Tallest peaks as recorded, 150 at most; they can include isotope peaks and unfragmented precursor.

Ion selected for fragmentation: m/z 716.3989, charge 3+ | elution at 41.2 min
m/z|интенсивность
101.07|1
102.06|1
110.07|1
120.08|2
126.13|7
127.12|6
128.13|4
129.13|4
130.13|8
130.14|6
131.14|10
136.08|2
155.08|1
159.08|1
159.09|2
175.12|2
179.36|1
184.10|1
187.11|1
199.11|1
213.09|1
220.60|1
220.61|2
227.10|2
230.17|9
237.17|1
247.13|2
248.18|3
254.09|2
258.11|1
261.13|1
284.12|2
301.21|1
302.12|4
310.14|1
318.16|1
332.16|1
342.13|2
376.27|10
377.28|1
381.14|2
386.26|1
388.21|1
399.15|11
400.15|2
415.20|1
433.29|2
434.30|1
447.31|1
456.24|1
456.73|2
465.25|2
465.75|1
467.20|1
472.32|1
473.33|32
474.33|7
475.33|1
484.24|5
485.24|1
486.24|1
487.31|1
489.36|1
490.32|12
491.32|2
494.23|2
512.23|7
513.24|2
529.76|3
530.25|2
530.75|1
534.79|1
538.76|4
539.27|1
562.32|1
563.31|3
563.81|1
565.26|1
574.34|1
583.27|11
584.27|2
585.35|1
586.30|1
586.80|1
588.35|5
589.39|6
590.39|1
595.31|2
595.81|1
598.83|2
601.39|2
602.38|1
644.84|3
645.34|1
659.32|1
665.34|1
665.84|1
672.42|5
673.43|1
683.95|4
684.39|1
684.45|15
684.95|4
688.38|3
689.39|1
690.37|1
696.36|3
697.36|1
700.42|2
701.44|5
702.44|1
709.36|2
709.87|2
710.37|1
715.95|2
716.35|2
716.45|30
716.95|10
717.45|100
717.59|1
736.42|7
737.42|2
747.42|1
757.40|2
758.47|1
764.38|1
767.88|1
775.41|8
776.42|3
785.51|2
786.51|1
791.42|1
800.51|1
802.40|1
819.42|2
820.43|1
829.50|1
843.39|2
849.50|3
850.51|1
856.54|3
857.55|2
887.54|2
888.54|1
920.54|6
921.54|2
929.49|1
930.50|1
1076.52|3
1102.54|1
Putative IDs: {"(tmt)-GVTSNSPGM(ox)LASVIDPK(tmt)": "firm, 99%"}
Formula: C87[13C]8H161N21[15N]2O30S
Precursor error: +1.8 ppm
Cleavages seen: 13 of 16
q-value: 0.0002
Measured neutral mass: 2146.175 Da
Stretches of unproven order: G1-V2, P7-G8, L10-A11
Explained peaks:
mz,ion
473.33,y2
376.27,y1
131.14,tag reporter
230.17,intact tag
130.13,tag reporter
775.41,b6
474.33,y2 iso1
126.13,tag reporter
130.14,tag reporter
127.12,tag reporter
588.35,y3
701.44,y4
129.13,tag reporter
302.12,internal PGM(ox)
128.13,tag reporter
776.42,b6 iso1
688.38,b5
1076.52,b9
887.54,y6
757.40,b6-H2O
929.49,b8
487.31,b3
475.33,y2 iso2
386.26,b2
702.44,y4 iso1
377.28,y1 iso1
332.16,internal M(ox)LA
237.17,y2++
930.50,b8 iso1
747.42,a6
574.34,b4
800.51,y5
888.54,y6 iso1
415.20,internal PGM(ox)L
486.24,internal PGM(ox)LA
689.39,b5 iso1

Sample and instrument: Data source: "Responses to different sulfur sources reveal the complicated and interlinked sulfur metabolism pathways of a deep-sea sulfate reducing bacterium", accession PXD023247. The sample was sourced from Oceanidesulfovibrio marinus. Enzyme used for proteolysis: trypsin. The spectra come from Q Exactive Plus, and fragmentation was by HCD.